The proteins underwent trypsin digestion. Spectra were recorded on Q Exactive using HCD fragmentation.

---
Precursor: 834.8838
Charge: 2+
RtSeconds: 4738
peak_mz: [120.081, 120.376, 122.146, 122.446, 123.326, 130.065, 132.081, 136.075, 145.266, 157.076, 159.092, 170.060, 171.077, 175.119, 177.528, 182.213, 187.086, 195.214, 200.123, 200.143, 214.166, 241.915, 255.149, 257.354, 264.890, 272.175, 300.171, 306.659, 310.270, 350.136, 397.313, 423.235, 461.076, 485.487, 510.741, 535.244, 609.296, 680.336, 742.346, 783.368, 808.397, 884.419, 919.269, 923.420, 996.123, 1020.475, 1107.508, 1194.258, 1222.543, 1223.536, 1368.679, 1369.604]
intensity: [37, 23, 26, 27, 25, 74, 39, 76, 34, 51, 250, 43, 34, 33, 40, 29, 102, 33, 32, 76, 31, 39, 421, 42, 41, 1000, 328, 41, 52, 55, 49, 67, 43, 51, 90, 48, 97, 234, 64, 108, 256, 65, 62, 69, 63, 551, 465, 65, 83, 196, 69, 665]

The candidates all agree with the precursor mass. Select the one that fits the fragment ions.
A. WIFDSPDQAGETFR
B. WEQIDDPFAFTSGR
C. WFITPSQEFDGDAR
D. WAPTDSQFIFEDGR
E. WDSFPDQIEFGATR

Best fit: A

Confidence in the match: confident
Labelled peaks: imm F (120.081), imm W (159.092), y1 (175.119), a2 (272.175), b2 (300.171), internal-FDS (350.136), y3 (423.235), y9++ (510.741), y5 (609.296), y6 (680.336), y7 (808.397), y8 (923.420), y9 (1020.475), y10 (1107.508), y11 (1222.543), y12 (1369.604)